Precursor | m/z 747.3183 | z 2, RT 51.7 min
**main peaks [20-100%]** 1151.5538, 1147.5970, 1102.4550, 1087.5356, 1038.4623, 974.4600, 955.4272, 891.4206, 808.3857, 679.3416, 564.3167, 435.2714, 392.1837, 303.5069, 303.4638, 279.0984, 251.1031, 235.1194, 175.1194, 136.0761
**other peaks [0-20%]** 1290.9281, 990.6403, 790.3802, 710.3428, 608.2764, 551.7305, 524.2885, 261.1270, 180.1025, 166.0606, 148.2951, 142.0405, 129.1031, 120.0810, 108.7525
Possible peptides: {"DYLM[+15.9949]M[+15.9949]EDEFIR": "secure, 99%"}
Mods: oxidation on M4 and oxidation on M5
Calculated mass: 1492.6214 Da
Share of listed intensity explained: 66%
Bond coverage: 8 of 10
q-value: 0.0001
Species: Drosophila melanogaster
Measured neutral mass: 1492.622 Da
Fragment assignments: {"120.0810": "imm(F)", "136.0761": "imm(Y)", "175.1194": "y1+", "251.1031": "a2+", "261.1270": "int(LM[+15.9949])", "279.0984": "b2+", "392.1837": "b3+", "435.2714": "y3+", "551.7305": "y8++", "564.3167": "y4+", "608.2764": "y9++", "679.3416": "y5+", "790.3802": "y6-H2O+", "808.3857": "y6+", "891.4206": "y7-CH4SO+", "955.4272": "y7+", "1038.4623": "y8-CH4SO+", "1102.4550": "y8+"}

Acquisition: organism=Drosophila melanogaster. The sample: material: cultured cells; medium: Schneider's Drosophila medium; time: 48 h. The proteins were cleaved with trypsin. Mass spectrometer: Q Exactive HF. Fragmentation method: HCD.